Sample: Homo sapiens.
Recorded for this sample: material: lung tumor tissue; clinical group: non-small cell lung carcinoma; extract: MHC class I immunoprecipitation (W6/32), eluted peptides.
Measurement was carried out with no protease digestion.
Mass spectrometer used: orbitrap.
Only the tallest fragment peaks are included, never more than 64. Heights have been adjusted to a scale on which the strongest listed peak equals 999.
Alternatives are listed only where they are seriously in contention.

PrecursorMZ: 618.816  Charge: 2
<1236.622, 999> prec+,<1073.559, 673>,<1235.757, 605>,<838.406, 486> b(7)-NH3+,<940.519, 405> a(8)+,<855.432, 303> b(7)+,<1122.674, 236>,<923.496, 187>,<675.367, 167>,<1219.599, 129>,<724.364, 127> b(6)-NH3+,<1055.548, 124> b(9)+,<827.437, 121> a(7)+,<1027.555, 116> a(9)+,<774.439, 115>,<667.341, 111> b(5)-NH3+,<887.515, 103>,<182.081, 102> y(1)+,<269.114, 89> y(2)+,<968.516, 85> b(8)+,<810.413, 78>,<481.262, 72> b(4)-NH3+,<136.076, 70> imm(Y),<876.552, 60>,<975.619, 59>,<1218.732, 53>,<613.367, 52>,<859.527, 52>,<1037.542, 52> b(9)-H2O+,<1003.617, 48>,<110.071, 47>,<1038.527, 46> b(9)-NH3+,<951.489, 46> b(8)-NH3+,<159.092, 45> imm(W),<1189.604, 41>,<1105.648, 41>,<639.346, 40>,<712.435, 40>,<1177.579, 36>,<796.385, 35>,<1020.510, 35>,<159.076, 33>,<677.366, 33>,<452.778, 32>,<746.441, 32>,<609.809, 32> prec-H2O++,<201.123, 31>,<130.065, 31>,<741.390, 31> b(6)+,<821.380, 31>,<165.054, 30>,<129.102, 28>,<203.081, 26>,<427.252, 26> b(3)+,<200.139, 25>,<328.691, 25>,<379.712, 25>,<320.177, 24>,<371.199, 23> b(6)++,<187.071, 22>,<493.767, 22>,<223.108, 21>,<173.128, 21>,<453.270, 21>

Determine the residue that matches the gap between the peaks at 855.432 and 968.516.
Observed difference: 113.084. Matching residue: leucine or isoleucine (L/I). Residue mass: 113.084.

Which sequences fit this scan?
* RRNAWGNLSY [very high]

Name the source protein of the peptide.
Forkhead box protein O3B (FOXO3B, A0A2Z4LIS9), residues 238 to 247 (shared; other genes: 3).

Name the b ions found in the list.
b3, b6, b7, b8 and b9.

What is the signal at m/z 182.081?
The peak at m/z 182.081 belongs to y(1)+, i.e. the last residue (Y), charge 1+.